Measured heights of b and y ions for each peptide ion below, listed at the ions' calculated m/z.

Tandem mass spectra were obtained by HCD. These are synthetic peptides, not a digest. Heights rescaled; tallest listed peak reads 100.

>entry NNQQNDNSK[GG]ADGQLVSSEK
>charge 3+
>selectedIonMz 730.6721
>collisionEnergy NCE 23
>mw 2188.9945
1033.516 (100) [y10], 917.432 (96) [y16++], 962.479 (88) [y9], 853.403 (74) [y15++], 981.462 (72) [y17++]
450.219 (63) [y4], 847.452 (57) [y8], 229.093 (46) [b2], 549.288 (41) [y5], 662.372 (38) [y6]
357.152 (31) [b3], 681.847 (31) [y12++], 638.331 (30) [y11++], 672.282 (28) [b11++], 738.868 (21) [y13++]
796.382 (21) [y14++], 485.210 (20) [b4], 579.250 (18) [b9++], 363.187 (14) [y3], 614.769 (14) [b10++]
714.280 (14) [b6], 764.822 (13) [b13++], 828.323 (13) [b7], 870.898 (13) [b15++], 790.430 (12) [y7]
915.355 (12) [b8], 821.364 (11) [b14++], 599.253 (9) [b5], 147.113 (8) [y1], 914.414 (8) [b16++]
276.155 (6) [y2], 517.262 (5) [y10++], 700.793 (4) [b12++]

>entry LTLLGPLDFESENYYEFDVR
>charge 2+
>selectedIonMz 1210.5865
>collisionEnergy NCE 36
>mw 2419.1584
274.187 (100) [y2], 175.119 (28) [y1], 1321.570 (26) [y10], 215.139 (22) [b2], 1597.681 (15) [y12]
828.389 (12) [y6], 1105.495 (12) [y8], 536.283 (11) [y4], 1450.612 (10) [y11], 1712.708 (9) [y13]
991.452 (8) [y7], 1234.537 (8) [y9], 665.325 (7) [y5], 389.214 (6) [y3], 1979.866 (6) [y16]
328.223 (3) [b3]

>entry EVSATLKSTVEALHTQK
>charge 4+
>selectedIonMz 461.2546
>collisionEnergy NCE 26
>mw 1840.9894
538.633 (100) [y15+++], 485.944 (42) [y13+++], 509.623 (23) [y14+++], 452.261 (14) [y12+++], 557.299 (14) [y10++]
621.346 (14) [y11++], 728.412 (12) [y13++], 147.113 (9) [y1], 513.278 (9) [y4], 697.399 (9) [y6]
413.725 (7) [y7++], 463.259 (7) [y8++], 626.362 (7) [y5], 826.442 (7) [y7], 229.118 (5) [b2]
414.566 (5) [y11+++], 513.783 (5) [y9++], 349.203 (4) [y6++], 376.219 (4) [y3]

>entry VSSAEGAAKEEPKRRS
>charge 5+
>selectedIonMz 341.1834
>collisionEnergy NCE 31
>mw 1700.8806
550.812 (100) [y9++], 451.246 (98) [y7++], 614.841 (93) [y11++], 515.294 (80) [y8++], 322.204 (66) [y5++]
410.230 (51) [y11+++], 679.363 (37) [y12++], 386.725 (32) [y6++], 367.544 (31) [y9+++], 391.223 (22) [y10+++]
586.331 (18) [y10++], 187.108 (14) [b2], 343.865 (10) [y8+++], 453.244 (8) [y12+++], 476.923 (8) [y13+++]
215.138 (7) [y5+++], 643.400 (7) [y5], 274.140 (6) [b3], 345.177 (6) [b4], 273.677 (5) [y4++]
262.151 (4) [y2], 714.881 (4) [y13++], 505.934 (2) [y14+++], 772.442 (2) [y6], 901.485 (2) [y7]

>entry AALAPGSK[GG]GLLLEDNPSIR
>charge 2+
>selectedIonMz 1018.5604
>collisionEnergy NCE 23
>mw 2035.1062
855.463 (100) [y15++], 890.981 (20) [y16++], 1709.918 (10) [y15], 256.166 (9) [b3], 327.203 (8) [b4]
1226.674 (8) [y11], 586.331 (6) [y5], 947.523 (6) [y17++], 830.400 (5) [y7], 943.484 (5) [y8]
1056.568 (5) [y9], 472.288 (4) [y4], 810.447 (4) [b8], 980.552 (3) [b10], 1093.636 (3) [b11]
1206.720 (3) [b12], 1450.790 (3) [b14], 175.119 (2) [y1], 701.358 (2) [y6], 568.309 (1) [b7]
1169.652 (1) [y10], 1468.812 (1) [y12], 1564.833 (1) [b15], 1612.865 (1) [y14]

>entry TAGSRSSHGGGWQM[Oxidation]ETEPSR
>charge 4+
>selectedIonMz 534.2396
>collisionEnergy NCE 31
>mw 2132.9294
359.204 (100) [y3], 635.290 (90) [b13++], 589.294 (87) [y5], 571.260 (53) [b12++], 488.246 (45) [y4]
718.337 (42) [y6], 478.221 (23) [b11++], 708.807 (20) [b14++], 472.874 (15) [b14+++], 173.092 (14) [b2]
175.119 (12) [y1], 392.688 (11) [b8++], 784.370 (11) [b8], 180.106 (10) [y3++], 773.329 (10) [b15++]
865.372 (10) [y7], 423.862 (9) [b13+++], 421.199 (7) [b9++], 647.311 (7) [b7], 449.710 (6) [b10++]
262.151 (5) [y2], 955.434 (5) [b11], 433.190 (4) [y7++], 549.571 (4) [b16+++], 1141.513 (4) [b12]
295.151 (2) [y5++], 823.852 (2) [b16++], 841.391 (2) [b9], 898.413 (2) [b10], 324.159 (1) [b7++]
381.176 (1) [b12+++]

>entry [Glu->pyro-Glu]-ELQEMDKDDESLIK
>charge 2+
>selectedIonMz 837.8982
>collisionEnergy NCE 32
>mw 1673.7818
147.113 (100) [y1], 353.182 (98) [b3], 482.225 (87) [b4], 260.197 (62) [y2], 819.409 (39) [y7]
1062.531 (38) [y9], 1086.441 (35) [b9], 1193.572 (30) [y10], 947.504 (23) [y8], 1215.483 (21) [b10]
225.123 (19) [b2], 704.383 (18) [y6], 971.414 (18) [b8], 1302.515 (18) [b11], 1322.614 (18) [y11]
460.313 (17) [y4], 589.356 (17) [y5], 597.290 (14) [y10++], 661.811 (14) [y11++], 1415.599 (11) [b12]
613.265 (10) [b5], 373.281 (9) [y3], 728.292 (8) [b6]

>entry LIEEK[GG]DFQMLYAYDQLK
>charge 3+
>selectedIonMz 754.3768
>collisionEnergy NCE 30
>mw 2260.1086
900.446 (100) [y7], 737.383 (59) [y6], 666.346 (39) [y5], 1013.530 (36) [y8], 227.175 (32) [b2]
1144.571 (21) [y9], 503.282 (14) [y4], 1117.552 (14) [b8], 388.255 (10) [y3], 1248.593 (8) [b9]
559.280 (7) [b8++], 147.113 (6) [y1], 260.197 (6) [y2], 356.218 (6) [b3], 842.425 (6) [b6]
1272.629 (6) [y10], 624.800 (5) [b9++], 989.494 (5) [b7], 1017.977 (5) [y15++], 485.261 (4) [b4]
888.935 (4) [y13++], 953.456 (4) [y14++], 1419.698 (4) [y11], 450.727 (3) [y7++], 727.398 (3) [b5]
1534.725 (3) [y12]